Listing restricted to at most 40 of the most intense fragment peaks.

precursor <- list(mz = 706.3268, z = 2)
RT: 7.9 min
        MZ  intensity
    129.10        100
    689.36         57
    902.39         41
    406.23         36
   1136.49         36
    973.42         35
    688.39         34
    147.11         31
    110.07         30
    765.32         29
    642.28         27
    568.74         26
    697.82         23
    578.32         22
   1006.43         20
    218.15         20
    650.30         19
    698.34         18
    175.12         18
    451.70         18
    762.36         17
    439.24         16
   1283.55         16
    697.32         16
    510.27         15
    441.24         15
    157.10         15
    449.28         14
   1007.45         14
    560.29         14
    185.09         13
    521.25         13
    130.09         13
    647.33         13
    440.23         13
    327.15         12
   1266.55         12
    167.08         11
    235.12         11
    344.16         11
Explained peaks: 147.11 -> y1; 218.15 -> y2; 406.23 -> y4; 521.25 -> y5; 650.30 -> y6; 765.32 -> y7; 902.39 -> y8; 451.70 -> y8(2+); 973.42 -> y9; 1136.49 -> y10; 568.74 -> y10(2+); 1283.55 -> y11; 642.28 -> y11(2+); 439.24 -> b3; 510.27 -> b4; 647.33 -> b5; 762.36 -> b6; 1006.43 -> b8; 129.10 -> y1-18; 130.09 -> y1-17; 1266.55 -> y11-17; 697.32 -> precursor-18(2+); 697.82 -> precursor-17(2+); 110.07 -> imm. H
Proposed peptide: KFYAHDEN[Deamidated]STAK [0.99]
Molecular formula: C62H90N16O22 | Mass error: -1.8 ppm | Bonds covered: 10 of 11 | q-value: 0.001 | From protein: Small ribosomal subunit protein uS17 (rpsQ, B2UMT0) | Taxon: Akkermansia muciniphila | Measured neutral mass: 1410.639 Da | Order not shown by the fragments: S9-T10

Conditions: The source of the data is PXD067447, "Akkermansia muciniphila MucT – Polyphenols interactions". Taxonomy: Akkermansia muciniphila ATCC BAA-835. Experimental condition: strain: MucT (ATCC BAA-835); material: cells; medium: basal medium; treatment: vehicle control; time: 21 h. Cleavage enzyme: trypsin. Instrument used: Orbitrap Exploris 480. Fragmentation used: HCD.